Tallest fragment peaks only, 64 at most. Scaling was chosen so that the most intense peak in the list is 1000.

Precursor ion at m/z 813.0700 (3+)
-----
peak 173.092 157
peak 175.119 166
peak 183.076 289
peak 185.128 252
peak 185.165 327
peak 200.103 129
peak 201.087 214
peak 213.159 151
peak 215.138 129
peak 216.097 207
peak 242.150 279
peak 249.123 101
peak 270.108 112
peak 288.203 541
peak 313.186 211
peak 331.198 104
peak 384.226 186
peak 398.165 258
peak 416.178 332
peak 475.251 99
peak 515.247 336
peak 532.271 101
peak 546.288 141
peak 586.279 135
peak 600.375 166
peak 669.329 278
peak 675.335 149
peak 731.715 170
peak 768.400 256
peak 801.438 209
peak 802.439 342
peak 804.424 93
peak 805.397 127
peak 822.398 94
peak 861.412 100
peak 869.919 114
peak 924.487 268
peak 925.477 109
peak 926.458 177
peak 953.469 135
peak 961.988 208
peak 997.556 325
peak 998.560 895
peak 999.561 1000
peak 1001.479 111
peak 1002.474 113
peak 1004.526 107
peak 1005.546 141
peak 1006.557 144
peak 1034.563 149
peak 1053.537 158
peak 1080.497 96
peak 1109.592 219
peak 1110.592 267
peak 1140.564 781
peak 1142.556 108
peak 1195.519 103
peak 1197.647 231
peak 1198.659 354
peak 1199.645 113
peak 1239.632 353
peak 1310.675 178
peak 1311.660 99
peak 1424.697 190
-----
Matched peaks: 173.092 (a2), 175.119 (y1), 183.076 (b2-H2O), 185.128 (int(AL)), 201.087 (b2), 216.097 (int(SQ)), 270.108 (b3-H2O), 288.203 (y2), 398.165 (b4-H2O), 416.178 (b4), 515.247 (b5), 532.271 (y4), 586.279 (b6), 669.329 (y5), 768.400 (y6), 805.397 (y15(2+)), 861.412 (y16-NH3(2+)), 869.919 (y16(2+)), 924.487 (y8), 926.458 (y17(2+)), 953.469 (b19(2+)), 961.988 (y18(2+)), 1053.537 (y9), 1140.564 (y10), 1239.632 (y11), 1310.675 (y12), 1424.697 (y13)
Best match: (+42.01)-ASSQVALENANAVSEGVVHEDLR [secure]
PTMs: acetylation on the N-terminus
Calculated monoisotopic mass: 2436.1881 Da
Mass error: +0.0 ppm
Explained intensity: 45%
Protein's organism: Homo sapiens
Measured neutral mass: 2436.188 Da

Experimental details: Source organism: Homo sapiens. Conditions of this sample: strain: OVISE; material: cultured cells; genotype: ARID1A mutant with tet-inducible wild-type ARID1A; treatment: vehicle (DMSO); time: 96 h; medium: RPMI 1640 with 10% fetal calf serum. The experiment used HCD for fragmentation.